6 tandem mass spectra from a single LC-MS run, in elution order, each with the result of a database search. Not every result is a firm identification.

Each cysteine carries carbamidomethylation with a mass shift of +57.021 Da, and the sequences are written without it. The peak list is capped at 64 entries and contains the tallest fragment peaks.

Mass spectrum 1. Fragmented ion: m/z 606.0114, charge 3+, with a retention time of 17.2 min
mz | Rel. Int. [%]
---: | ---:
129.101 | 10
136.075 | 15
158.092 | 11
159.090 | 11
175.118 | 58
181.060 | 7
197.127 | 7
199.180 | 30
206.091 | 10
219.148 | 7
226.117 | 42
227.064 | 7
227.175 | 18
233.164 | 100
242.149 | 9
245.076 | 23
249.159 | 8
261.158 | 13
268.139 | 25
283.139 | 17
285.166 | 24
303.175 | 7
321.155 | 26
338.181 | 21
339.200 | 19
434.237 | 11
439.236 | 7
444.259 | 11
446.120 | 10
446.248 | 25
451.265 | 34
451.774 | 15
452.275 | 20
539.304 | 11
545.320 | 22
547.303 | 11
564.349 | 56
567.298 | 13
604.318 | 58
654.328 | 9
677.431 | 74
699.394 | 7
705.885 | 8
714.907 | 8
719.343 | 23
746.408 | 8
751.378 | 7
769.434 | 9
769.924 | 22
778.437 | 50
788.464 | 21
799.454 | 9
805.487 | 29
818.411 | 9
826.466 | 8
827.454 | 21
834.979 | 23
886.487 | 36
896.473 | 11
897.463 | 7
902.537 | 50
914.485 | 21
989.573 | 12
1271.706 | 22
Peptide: FLQRPGQSPQLLIYR
Posterior probability: 99%
Modifications: none
Calculated monoisotopic mass: 1815.0155 Da
Intensity explained: 73%
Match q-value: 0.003
Fragment annotation: 136.08: imm. Y | 158.09: y1-NH3 | 175.12: y1 | 199.18: int LL-CO | 226.12: int PQ | 227.18: int LL | 233.16: a2 | 242.15: int LQ | 261.16: b2 | 283.14: int PGQ | 285.17: int QR | 321.16: y2-NH3 | 338.18: y2 | 339.20: int PQL | 434.24: y3-NH3 | 451.27: y3 | 451.77: y7++ | 545.32: b4 | 564.35: y4 | 677.43: y5 | 699.39: b6 | 769.43: y13-H2O++ | 769.92: y13-NH3++ | 778.44: y13++ | 788.46: y6-NH3 | 799.45: a7 | 805.49: y6 | 826.47: y14-NH3++ | 827.45: b7 | 834.98: y14++ | 886.49: a8 | 896.47: b8-H2O | 897.46: b8-NH3 | 902.54: y7 | 914.49: b8 | 989.57: y8 | 1271.71: y11

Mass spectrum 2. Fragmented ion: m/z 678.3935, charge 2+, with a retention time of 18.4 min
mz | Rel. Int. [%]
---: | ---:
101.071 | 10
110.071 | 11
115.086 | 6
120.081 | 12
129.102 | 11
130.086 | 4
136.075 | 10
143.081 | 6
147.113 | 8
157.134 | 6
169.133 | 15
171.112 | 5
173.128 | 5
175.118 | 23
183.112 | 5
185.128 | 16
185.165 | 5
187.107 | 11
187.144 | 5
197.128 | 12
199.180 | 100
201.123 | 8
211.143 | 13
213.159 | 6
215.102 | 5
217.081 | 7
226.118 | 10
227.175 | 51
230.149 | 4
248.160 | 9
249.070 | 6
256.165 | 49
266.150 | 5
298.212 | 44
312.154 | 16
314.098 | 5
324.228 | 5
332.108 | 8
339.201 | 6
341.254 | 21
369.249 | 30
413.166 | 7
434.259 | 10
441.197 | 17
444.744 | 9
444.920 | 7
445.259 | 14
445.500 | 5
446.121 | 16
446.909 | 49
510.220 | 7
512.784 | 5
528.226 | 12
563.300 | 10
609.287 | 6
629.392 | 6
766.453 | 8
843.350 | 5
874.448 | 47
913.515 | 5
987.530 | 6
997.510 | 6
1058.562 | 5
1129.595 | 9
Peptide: no reliable match

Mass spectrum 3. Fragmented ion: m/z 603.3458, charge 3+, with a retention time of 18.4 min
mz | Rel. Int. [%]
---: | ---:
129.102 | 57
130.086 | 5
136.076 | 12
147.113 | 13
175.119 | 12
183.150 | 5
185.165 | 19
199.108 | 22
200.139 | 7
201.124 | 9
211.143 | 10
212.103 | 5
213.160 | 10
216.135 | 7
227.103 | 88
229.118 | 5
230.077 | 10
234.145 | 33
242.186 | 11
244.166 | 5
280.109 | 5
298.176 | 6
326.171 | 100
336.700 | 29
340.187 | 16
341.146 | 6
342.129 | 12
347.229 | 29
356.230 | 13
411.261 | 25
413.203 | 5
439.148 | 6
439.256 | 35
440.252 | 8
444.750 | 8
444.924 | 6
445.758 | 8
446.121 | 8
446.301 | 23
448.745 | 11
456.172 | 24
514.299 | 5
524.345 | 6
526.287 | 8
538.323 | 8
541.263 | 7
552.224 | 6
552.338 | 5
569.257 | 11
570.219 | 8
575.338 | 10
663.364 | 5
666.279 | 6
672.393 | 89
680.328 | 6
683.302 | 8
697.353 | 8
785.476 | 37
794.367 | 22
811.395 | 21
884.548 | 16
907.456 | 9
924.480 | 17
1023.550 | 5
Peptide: no peptide assigned

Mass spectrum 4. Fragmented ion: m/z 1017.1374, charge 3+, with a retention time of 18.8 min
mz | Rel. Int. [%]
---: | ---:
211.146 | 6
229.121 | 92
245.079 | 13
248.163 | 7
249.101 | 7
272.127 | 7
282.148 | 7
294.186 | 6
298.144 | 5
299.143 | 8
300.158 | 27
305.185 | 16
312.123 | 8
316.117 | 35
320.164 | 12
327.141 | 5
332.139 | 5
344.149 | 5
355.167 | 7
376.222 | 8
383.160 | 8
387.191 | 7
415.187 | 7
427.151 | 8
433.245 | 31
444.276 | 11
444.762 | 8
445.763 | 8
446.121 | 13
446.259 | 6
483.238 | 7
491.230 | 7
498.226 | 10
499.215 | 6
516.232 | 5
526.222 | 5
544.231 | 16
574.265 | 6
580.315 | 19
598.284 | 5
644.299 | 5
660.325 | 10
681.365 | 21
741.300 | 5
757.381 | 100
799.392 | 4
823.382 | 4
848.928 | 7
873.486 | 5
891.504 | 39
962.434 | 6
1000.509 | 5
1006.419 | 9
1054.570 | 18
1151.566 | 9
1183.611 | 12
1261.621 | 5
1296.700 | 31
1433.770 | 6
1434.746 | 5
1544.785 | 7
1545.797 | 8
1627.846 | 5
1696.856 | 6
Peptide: VEAEDVGVYYCMQQREYPYTFGGGTK selected as M+2
Posterior probability: 60%
Close rivals: VEAEDVGVYYCMQ[Deamidated]QREYPYTFGGGTK selected as M+1 (confidence 15%); VEAEDVGVYYCMQQ[Deamidated]REYPYTFGGGTK selected as M+1 (confidence 10%); none of these (confidence 15%)
Either deamidation, or the instrument picked a heavier isotope.
Fragment annotation, taking the likeliest candidate: 229.12: b2 | 248.16: y2 | 272.13: int DVG | 282.15: b3-H2O | 300.16: b3 | 305.19: y3 | 316.12: int AED | 320.16: int GVY | 344.15: int EDV | 415.19: int AEDV | 516.23: a5 | 526.22: b5-H2O | 544.23: b5 | 799.39: b8

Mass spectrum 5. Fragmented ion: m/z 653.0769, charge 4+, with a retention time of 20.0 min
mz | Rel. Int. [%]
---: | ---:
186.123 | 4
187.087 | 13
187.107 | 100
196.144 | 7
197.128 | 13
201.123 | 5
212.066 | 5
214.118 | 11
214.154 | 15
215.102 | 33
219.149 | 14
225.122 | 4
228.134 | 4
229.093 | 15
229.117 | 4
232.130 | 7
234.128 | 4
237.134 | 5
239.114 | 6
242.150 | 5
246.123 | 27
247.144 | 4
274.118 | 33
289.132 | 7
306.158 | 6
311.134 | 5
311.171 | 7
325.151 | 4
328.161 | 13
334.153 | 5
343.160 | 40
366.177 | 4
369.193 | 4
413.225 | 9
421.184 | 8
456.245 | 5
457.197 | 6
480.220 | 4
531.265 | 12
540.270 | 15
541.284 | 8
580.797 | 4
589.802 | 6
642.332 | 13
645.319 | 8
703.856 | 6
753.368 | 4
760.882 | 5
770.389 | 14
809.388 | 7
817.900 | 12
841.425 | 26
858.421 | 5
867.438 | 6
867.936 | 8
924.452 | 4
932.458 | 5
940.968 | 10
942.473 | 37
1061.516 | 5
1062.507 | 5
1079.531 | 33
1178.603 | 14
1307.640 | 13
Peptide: DVQISWFVNNVEVHTAQTQTHR
Posterior probability: 99%
Modifications: none
Calculated monoisotopic mass: 2608.2782 Da
Intensity explained: 88%
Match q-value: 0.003
Fragment annotation: 186.12: int VN-CO | 187.11: a2 | 201.12: int IS | 214.12: int VN | 214.15: int QI-CO | 215.10: b2 | 219.15: int FV-CO | 228.13: int VQ | 229.09: int NN | 229.12: int VE | 237.13: int VH | 239.11: int HT | 242.15: int QI | 246.12: int SW-CO | 247.14: int FV | 274.12: int SW | 306.16: int WF-CO | 325.15: b3-H2O | 328.16: int VNN | 334.15: int WF | 343.16: b3 | 366.18: int EVH | 413.23: y3 | 421.18: int SWF | 456.25: b4 | 531.27: y9-H2O++ | 540.27: y9++ | 541.28: y4 | 580.80: y10-H2O++ | 589.80: y10++ | 642.33: y5 | 645.32: y11-H2O++ | 703.86: y12++ | 753.37: y6-NH3 | 760.88: y13++ | 770.39: y6 | 809.39: y14-NH3++ | 817.90: y14++ | 841.43: y7 | 867.44: y15++ | 867.94: y15++ isotope | 932.46: y16-NH3++ | 940.97: y16++ | 942.47: y8 | 1061.52: y9-H2O | 1062.51: y9-NH3 | 1079.53: y9 | 1178.60: y10 | 1307.64: y11

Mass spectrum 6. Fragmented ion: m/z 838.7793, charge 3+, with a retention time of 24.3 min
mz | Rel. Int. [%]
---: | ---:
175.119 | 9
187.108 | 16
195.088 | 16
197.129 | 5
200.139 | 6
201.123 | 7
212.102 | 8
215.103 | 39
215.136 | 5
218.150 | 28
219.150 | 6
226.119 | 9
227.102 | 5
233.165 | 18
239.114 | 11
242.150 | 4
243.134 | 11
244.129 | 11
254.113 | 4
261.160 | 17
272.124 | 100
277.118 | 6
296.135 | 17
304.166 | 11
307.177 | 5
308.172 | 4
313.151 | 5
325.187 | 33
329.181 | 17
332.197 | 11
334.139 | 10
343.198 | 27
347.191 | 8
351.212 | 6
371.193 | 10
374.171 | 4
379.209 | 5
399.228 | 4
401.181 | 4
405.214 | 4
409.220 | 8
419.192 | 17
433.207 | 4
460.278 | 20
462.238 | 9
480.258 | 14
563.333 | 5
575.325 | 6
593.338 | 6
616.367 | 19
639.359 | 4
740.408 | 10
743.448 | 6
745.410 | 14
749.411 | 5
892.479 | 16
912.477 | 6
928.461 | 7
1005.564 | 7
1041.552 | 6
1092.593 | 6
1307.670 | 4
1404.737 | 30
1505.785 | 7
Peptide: unassigned

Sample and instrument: The proteins underwent trypsin digestion. Instrument used: Q Exactive. Fragmentation used: HCD.